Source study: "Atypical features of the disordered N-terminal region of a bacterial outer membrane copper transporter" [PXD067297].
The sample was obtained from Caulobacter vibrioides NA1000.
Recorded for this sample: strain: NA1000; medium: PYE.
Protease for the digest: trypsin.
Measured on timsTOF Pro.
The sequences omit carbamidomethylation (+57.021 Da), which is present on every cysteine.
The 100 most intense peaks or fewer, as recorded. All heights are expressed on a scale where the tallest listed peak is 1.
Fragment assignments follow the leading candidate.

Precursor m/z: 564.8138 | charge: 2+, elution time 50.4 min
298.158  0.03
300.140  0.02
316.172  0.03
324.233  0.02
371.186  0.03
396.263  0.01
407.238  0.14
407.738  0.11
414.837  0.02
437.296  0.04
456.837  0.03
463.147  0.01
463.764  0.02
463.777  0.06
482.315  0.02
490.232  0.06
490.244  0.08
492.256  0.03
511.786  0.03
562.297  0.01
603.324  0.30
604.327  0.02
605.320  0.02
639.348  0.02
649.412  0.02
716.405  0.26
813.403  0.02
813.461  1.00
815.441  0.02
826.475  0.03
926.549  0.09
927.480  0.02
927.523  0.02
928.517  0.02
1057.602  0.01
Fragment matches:
490.244,y3
603.324,y4
716.405,y5
813.461,y6
407.238,y6++
926.549,y7
463.777,y7++
1057.602,y8
316.172,b3
298.158,b3-H2O
407.738,y6++ isotope
604.327,y4 isotope
Sequence: AMLPLLWER
Assignment confidence: 0.99
Modified residues: none; Molecular formula: C53H85N13O12S; Theoretical neutral mass: 1127.6161 Da; Bond coverage: 6 of 8; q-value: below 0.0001; Source protein: Glutathionylspermidine synthase family (CCNA_02446, A0A0H3CAN6); Species: Caulobacter vibrioides; Measured neutral mass: 1127.613 Da